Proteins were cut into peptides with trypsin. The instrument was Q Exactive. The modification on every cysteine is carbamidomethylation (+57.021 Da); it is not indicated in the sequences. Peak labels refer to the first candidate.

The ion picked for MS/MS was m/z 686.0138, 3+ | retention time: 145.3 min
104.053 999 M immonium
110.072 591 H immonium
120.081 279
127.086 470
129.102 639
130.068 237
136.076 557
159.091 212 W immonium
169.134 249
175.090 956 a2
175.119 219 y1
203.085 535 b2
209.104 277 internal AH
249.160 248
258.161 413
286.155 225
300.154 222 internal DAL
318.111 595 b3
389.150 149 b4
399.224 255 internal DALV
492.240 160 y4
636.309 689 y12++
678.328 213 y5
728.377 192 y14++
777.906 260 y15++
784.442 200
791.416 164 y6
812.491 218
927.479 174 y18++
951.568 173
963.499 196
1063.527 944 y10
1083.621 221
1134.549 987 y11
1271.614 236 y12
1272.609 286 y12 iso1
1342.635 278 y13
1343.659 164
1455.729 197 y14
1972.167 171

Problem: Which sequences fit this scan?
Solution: MADALVIAHAGGSALWESTR, 0.99

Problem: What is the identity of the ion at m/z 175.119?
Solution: The peak at m/z 175.119 belongs to y1, i.e. the last residue (R), charge 1+.

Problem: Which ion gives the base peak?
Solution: The peak at m/z 104.053 is M immonium: the immonium ion of methionine.